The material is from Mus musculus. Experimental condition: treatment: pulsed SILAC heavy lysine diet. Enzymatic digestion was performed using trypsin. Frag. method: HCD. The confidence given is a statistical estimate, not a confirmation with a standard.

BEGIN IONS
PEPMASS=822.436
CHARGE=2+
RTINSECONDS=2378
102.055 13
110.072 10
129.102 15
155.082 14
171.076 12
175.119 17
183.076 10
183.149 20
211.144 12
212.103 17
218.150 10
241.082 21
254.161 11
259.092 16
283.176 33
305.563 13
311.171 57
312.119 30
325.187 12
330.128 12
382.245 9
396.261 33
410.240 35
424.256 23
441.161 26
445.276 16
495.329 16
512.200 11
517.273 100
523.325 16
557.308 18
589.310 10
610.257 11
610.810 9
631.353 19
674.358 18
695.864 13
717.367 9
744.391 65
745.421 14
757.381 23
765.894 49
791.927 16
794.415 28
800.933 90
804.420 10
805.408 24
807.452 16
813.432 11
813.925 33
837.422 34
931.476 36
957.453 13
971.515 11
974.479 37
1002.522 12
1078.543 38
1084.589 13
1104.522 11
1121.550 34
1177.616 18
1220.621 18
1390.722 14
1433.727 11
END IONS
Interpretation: LPGGVVFHYR[Deamidated]PGSTR, 90%
Modified residues: citrullination on R10 | Monoisotopic mass: 1642.8580 Da | Matched intensity: 50% | Bond coverage: 10 of 14 | Protein's organism: Mus musculus | Precursor neutral mass: 1642.857 Da | Residues whose order the peaks leave open: P11-T14
Fragment assignments: 517.273 [y5] | 311.171 [internal PGGV] | 765.894 [y14(2+)] | 974.479 [y8] | 410.240 [internal PGGVV] | 837.422 [y7] | 1121.550 [y9] | 396.261 [a5] | 813.925 [parent-NH3(2+)] | 424.256 [b5] | 757.381 [y14-NH3(2+)] | 183.149 [a2] | 674.358 [y6] | 557.308 [internal PGGVVF] | 1220.621 [y10] | 175.119 [y1] | 212.103 [internal PGG] | 807.452 [b8] | 523.325 [b6] | 495.329 [a6] | 957.453 [y8-NH3] | 325.187 [b4] | 211.144 [b2] | 813.432 [parent-H2O(2+)] | 1104.522 [y9-NH3] | 1433.727 [y13] | 110.072 [imm H] | 610.810 [y10(2+)] | 717.367 [y13(2+)]